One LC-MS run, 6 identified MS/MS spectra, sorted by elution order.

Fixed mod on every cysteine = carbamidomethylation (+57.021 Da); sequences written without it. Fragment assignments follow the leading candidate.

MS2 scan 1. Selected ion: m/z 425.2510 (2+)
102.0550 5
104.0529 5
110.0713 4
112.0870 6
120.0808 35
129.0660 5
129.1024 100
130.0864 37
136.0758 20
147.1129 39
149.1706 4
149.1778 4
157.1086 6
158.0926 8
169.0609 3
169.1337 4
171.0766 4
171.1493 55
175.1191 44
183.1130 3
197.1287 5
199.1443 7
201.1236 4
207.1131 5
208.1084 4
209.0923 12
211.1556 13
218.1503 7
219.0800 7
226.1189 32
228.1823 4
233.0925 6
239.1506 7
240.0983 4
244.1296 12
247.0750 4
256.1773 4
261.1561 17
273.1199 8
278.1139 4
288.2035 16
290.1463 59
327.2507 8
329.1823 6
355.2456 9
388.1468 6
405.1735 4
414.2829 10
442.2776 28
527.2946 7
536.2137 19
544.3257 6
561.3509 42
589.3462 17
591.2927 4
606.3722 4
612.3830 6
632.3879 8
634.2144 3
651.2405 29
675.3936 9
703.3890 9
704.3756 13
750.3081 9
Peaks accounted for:
y1: 147.11
y2: 261.16
b2: 256.18
b3: 355.25
b4: 442.28
b5: 589.35
b6: 703.39
y1-H2O: 129.10
y1-NH3: 130.09
y2-NH3: 244.13
b2-NH3: 239.15
a2: 228.18
a3: 327.25
a4: 414.28
a5: 561.35
a6: 675.39
imm. R-NH3: 112.09
imm. F: 120.08
Possible sequences:
* RVVSFNK - 98%

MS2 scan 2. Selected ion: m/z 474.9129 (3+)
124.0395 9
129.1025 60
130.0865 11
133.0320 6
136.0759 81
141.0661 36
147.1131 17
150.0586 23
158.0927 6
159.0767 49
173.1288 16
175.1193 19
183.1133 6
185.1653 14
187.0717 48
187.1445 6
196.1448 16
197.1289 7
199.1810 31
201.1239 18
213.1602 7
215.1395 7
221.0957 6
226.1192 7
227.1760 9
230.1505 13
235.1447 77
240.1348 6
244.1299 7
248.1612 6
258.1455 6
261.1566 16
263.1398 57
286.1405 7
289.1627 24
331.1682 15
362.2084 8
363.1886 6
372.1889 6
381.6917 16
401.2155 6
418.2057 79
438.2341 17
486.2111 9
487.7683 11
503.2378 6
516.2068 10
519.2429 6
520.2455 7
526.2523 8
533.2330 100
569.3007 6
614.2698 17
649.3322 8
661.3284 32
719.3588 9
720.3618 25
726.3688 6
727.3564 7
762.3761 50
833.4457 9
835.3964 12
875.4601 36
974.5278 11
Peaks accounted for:
y1: 175.12
y3: 289.16
y4: 418.21
y5: 533.23
y6: 661.33
y6++: 331.17
y7: 762.38
y7++: 381.69
y8: 875.46
y8++: 438.23
y9: 974.53
y9++: 487.77
y10++: 569.30
b2: 187.07
b3: 286.14
y1-NH3: 158.09
y5-NH3: 516.21
a2: 159.08
a3: 258.15
VL-CO internal: 185.17
LT-CO internal: 187.14
LT-H2O internal: 197.13
VL internal: 213.16
LT internal: 215.14
TK internal: 230.15
VY-CO internal: 235.14
KD internal: 244.13
VY internal: 263.14
VYV internal: 362.21
imm. Y: 136.08
Possible sequences:
* GEVYVLTKDEGGR - 99%

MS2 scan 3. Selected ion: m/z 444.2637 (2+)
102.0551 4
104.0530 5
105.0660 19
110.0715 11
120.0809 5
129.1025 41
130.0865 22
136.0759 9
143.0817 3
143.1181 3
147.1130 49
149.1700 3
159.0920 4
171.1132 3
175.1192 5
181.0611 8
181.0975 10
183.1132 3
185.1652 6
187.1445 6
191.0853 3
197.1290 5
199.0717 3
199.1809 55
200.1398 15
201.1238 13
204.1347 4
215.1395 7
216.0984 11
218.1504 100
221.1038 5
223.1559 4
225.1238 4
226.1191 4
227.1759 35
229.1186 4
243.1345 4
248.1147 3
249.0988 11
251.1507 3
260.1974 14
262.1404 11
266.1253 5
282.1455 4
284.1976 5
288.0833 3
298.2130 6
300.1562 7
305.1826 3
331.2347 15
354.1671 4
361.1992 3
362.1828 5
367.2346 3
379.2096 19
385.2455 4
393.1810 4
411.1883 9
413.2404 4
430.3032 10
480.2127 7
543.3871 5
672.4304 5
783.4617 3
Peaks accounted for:
y1: 147.11
y2: 260.20
y4: 430.30
y5: 543.39
y6: 672.43
b2: 216.10
y1-H2O: 129.10
y1-NH3: 130.09
y7-NH3: 783.46
b2-NH3: 199.07
imm. E: 102.06
Possible sequences:
* SQEIGLIK - 99%

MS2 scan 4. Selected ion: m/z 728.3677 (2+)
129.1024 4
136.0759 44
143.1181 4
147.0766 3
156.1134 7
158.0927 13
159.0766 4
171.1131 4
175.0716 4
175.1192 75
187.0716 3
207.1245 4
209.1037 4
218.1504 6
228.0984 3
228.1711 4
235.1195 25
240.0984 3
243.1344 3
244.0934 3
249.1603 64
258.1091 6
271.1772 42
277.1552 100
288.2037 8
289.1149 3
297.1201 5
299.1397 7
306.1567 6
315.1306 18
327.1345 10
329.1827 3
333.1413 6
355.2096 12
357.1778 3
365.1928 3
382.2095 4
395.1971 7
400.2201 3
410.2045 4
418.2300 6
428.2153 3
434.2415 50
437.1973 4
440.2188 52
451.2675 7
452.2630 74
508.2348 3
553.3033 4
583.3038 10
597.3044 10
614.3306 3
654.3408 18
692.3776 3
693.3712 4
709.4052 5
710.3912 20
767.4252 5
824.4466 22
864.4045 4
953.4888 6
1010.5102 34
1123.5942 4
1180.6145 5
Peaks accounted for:
y2: 218.15
y3: 355.21
y4: 452.26
y5: 583.30
y6: 654.34
y7: 767.43
y8: 824.45
y9: 953.49
y10: 1010.51
y11: 1123.59
y12: 1180.61
b2: 175.07
b4: 333.14
y1-H2O: 129.10
b3-H2O: 258.11
b4-H2O: 315.13
b5-H2O: 428.22
a2: 147.08
GEG internal: 244.09
PHA internal: 306.16
TGLG internal: 329.18
GLGE internal: 357.18
AMPH internal: 437.20
Possible sequences:
* SSTGLGEGIAMPHAK - 99%

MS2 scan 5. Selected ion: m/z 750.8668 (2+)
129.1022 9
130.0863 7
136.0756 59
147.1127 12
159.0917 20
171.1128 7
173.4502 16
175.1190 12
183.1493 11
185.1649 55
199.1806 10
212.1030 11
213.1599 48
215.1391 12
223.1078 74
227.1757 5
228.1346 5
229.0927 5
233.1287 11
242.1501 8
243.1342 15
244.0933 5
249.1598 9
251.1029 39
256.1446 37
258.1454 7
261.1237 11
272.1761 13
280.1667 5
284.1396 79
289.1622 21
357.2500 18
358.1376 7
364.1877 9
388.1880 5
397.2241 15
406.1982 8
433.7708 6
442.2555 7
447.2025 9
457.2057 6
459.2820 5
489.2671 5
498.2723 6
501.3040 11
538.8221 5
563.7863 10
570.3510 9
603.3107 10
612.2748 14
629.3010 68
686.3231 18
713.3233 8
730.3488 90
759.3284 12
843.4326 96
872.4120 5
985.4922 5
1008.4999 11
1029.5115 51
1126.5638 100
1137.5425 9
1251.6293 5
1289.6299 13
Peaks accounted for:
y1: 147.11
y4: 489.27
y5: 603.31
y8: 1008.50
y9: 1137.54
b2: 251.10
b3: 364.19
y1-H2O: 129.10
y1-NH3: 130.09
y2-H2O: 258.15
a2: 223.11
imm. Y: 136.08
Possible sequences:
* SYLEYIENNVEK - 99%
Probable co-eluting peptide: IVYPWITPNENR (2+, m/z 751.39): y1 175.12, b2 213.16, y2 289.16, y5 629.30, y6 730.35, y7 843.43, y8 1029.51, y9 1126.56, y10 1289.63

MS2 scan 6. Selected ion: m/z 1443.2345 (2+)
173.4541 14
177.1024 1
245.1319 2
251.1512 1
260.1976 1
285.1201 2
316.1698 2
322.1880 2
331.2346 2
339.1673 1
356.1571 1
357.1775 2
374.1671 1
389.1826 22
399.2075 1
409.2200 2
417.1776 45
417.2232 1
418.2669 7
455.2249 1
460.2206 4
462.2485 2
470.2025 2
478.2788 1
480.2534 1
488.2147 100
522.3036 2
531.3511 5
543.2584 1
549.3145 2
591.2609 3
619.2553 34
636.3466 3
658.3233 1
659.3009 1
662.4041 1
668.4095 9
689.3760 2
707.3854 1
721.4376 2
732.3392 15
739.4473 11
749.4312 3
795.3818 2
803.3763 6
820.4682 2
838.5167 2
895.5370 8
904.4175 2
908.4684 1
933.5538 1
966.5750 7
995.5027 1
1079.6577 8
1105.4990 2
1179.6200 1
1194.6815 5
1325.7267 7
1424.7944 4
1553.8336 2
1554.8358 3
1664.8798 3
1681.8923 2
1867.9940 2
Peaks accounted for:
y2: 260.20
y3: 331.23
y4: 418.27
y5: 531.35
y6: 668.41
y7: 739.45
y8: 838.52
y9: 895.54
y10: 966.58
y11: 1079.66
y12: 1194.68
y13: 1325.73
y14: 1424.79
y15: 1553.83
y16: 1681.89
y18: 1867.99
b4: 417.18
b5: 488.21
b6: 619.26
b7: 732.34
b8: 803.38
b9: 904.42
b11: 1105.50
y7-H2O: 721.44
y16-NH3: 1664.88
b5-H2O: 470.20
a4: 389.18
a5: 460.22
a6: 591.26
ML internal: 245.13
HL internal: 251.15
AML internal: 316.17
AHL internal: 322.19
VQE-H2O internal: 339.17
VQE internal: 357.18
ATNS internal: 374.17
AHLS internal: 409.22
y15 M+1: 1554.84
Possible sequences:
* (-17.03)-QTGFAMLATNSVQEVMDLAGVAHLSALK - 99%

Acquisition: The sample derives from Fusobacterium nucleatum subsp. nucleatum ATCC 23726. Experimental condition: strain: ATCC 23726; material: cells; genome: NZ_CP028109.1. Proteins were cut into peptides with trypsin. Fragmentation: HCD; instrument: Orbitrap Fusion.